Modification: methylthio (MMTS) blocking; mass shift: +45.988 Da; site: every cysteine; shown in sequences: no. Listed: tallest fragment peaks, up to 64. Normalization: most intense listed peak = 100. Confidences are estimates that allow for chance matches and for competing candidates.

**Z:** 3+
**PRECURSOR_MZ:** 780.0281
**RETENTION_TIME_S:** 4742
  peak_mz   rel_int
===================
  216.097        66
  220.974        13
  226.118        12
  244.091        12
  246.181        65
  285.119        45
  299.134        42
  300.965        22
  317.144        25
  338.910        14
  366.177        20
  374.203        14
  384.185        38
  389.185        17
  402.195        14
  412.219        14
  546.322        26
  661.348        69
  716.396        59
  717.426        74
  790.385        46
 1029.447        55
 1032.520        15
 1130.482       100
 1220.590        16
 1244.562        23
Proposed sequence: SAGSVIEQDGSSGMEIEN[Deamidated]GKDVK
Chance of being right: 0.90
PTMs: deamidation on N18; Monoisotopic mass: 2337.0642 Da; Bonds covered: 8 of 22; From protein: Manganese transporter SMF1 (SMF1, P38925); Protein positions: 513-535
Fragment ions: b_3 = 216.097, QD internal = 244.091, y_2 = 246.181, b_4-H2O = 285.119, a_5 = 374.203, b_5-H2O = 384.185, b_5 = 402.195, y_5 = 546.322, y_6 = 661.348, y_7 = 790.385, y_9 = 1032.520, y_11 = 1220.590

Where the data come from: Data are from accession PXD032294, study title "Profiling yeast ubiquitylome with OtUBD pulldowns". Biological source: Saccharomyces cerevisiae. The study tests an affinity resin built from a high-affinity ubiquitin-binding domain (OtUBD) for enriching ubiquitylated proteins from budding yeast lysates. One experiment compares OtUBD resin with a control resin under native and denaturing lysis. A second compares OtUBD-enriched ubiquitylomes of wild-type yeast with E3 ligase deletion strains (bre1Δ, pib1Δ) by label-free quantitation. Sample details: material: whole cell lysate, affinity pulldown eluate; medium: YPD; time: mid-exponential phase. Digest: trypsin. The experiment used Q Exactive as its mass spectrometer.